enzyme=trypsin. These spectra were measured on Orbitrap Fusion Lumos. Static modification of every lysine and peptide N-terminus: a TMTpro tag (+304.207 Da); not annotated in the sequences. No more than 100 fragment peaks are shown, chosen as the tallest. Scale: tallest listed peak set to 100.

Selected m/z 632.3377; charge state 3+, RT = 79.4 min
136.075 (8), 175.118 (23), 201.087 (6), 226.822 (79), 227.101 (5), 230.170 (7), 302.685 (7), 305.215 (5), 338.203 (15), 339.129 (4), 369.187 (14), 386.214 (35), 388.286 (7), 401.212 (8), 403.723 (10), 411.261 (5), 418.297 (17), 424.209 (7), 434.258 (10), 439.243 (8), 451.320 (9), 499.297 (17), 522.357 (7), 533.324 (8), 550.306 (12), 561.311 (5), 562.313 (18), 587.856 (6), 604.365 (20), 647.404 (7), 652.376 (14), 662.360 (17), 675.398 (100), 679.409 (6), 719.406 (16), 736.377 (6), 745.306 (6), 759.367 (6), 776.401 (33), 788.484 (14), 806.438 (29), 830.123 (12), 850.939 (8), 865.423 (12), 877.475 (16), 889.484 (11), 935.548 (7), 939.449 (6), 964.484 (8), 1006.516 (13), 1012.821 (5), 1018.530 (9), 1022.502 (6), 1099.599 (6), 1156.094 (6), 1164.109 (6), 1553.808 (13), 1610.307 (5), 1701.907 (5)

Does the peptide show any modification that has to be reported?
No, there is none to report.

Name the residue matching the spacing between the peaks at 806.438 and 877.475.
Taking the difference yields 71.037, in agreement with alanine (A), residue mass 71.037.

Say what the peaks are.
175.12 (y_1 +R) | 386.21 (y_3 +PN) | 499.30 (y_4 +I) | 662.36 (y_5 +Y) | 776.40 (y_6 +N) | 889.48 (y_7 +L) | 1018.53 (y_8 +E) | 533.32 (b_2 +VE) | 604.37 (b_3 +A) | 675.40 (b_4 +A) | 806.44 (b_5 +M) | 877.48 (b_6 +A) | 1006.52 (b_7 +E) | 369.19 (y_3-17) | 647.40 (a_4) | 201.09 (internal EA) | 136.08 (immonium Y) | 305.22 (cleaved tag)

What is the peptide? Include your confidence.
VEAAMAELNYIPNR
Probability: 99%

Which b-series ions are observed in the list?
b2, b3, b4, b5, b6 and b7.